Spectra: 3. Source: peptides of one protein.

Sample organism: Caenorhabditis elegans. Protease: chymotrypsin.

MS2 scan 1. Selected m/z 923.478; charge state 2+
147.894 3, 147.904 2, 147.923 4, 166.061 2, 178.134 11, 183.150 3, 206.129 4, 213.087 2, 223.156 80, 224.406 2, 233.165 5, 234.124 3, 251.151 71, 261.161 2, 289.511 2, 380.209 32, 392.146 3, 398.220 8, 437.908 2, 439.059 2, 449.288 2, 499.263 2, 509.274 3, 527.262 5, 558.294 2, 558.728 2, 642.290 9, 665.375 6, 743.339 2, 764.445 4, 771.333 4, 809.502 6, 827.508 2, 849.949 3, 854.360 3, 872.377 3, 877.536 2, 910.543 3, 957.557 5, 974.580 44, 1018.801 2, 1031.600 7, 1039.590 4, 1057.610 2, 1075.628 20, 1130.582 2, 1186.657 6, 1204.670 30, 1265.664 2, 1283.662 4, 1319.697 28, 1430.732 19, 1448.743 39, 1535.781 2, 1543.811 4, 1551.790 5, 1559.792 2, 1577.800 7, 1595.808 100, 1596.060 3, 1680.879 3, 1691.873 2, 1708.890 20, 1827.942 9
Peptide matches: {"HLFEDETPIVRAGSKF": "99%"}
Assignments:
  223.156 a2
  233.165 internal LF-CO
  251.151 b2
  261.161 internal LF
  380.209 b3-H2O
  392.146 internal FED
  398.220 b3
  509.274 y5
  527.262 b4
  642.290 b5
  665.375 y6
  743.339 a6
  764.445 y7
  771.333 b6
  872.377 b7
  957.557 y9-NH3
  974.580 y9
  1057.610 y10-H2O
  1075.628 y10
  1186.657 y11-H2O
  1204.670 y11
  1319.697 y12
  1430.732 y13-H2O
  1448.743 y13
  1577.800 y14-H2O
  1595.808 y14
  1680.879 b15
  1691.873 y15-NH3
  1708.890 y15

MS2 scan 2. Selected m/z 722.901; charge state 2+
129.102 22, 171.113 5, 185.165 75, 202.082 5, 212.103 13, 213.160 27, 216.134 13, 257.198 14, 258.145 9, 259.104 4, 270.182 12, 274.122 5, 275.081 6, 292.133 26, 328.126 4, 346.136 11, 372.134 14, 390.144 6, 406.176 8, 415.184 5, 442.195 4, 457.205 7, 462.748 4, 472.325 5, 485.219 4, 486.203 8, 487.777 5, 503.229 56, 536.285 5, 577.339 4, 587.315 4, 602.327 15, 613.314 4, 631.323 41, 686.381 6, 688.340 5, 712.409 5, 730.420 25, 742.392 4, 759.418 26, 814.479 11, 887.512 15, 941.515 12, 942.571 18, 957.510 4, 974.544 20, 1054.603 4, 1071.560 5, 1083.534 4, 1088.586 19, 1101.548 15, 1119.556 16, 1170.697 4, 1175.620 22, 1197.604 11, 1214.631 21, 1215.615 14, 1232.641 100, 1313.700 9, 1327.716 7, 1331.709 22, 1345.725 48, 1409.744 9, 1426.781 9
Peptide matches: {"VLGSNSKKKPNC(cam)L": "99%"}
Assignments:
  171.113 internal LG
  185.165 a2
  202.082 internal SN
  212.103 internal PN
  213.160 b2
  216.134 internal SK
  257.198 internal KK
  258.145 internal LGS
  259.104 internal GSN
  270.182 b3
  274.122 y2-H2O
  275.081 internal NC(cam)
  292.133 y2
  346.136 internal GSNS
  372.134 internal PNC(cam)
  406.176 y3
  472.325 internal SKKK
  485.219 y4-H2O
  486.203 y4-NH3
  487.777 y8 2+
  503.229 y4
  536.285 y9-NH3 2+
  577.339 b11 2+
  631.323 y5
  686.381 b7
  742.392 y6-NH3
  759.418 y6
  814.479 b8
  887.512 y7
  942.571 b9
  957.510 y8-NH3
  974.544 y8
  1071.560 y9-NH3
  1088.586 y9
  1175.620 y10
  1214.631 y11-H2O
  1215.615 y11-NH3
  1232.641 y11
  1313.700 b12
  1327.716 y12-H2O
  1345.725 y12

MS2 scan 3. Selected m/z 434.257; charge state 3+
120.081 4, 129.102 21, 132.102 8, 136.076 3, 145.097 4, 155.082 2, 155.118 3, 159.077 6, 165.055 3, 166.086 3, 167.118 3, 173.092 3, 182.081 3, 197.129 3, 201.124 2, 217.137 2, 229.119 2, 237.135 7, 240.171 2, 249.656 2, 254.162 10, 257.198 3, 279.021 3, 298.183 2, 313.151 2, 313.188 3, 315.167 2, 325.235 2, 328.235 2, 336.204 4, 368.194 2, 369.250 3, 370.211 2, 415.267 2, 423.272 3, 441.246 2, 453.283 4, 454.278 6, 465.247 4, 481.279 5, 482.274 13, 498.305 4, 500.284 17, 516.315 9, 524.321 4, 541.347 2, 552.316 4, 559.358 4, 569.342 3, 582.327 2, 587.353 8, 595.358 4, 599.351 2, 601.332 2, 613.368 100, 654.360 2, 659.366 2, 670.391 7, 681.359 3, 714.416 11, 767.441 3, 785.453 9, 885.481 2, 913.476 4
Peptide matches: {"KKSATATPRVEL": "99%"}
Assignments:
  129.102 b2 2+
  132.102 y1
  145.097 internal AT-CO
  155.082 internal AT-H2O
  159.077 internal SA
  173.092 internal AT
  201.124 internal VE-CO
  229.119 internal VE
  240.171 b2-NH3
  249.656 b5-H2O 2+
  254.162 internal PR
  257.198 b2
  298.183 y5-H2O 2+
  415.267 b4
  454.278 internal TPRV
  482.274 internal PRVE
  498.305 b5-H2O
  516.315 b5
  559.358 a6
  569.342 b6-H2O
  587.353 b6
  595.358 y5-H2O
  613.368 y5
  670.391 b7-H2O
  714.416 y6
  767.441 b8-H2O
  785.453 b8

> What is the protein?
Ribosome production factor 2 homolog (Y54E10A.10, Q9N3F0).

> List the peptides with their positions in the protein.
HLFEDETPIVRAGSKF (67-82), VLGSNSKKKPNCL (88-100), KKSATATPRVEL (201-212).

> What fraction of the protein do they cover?
Coverage by residue: 41 of 297 (14%).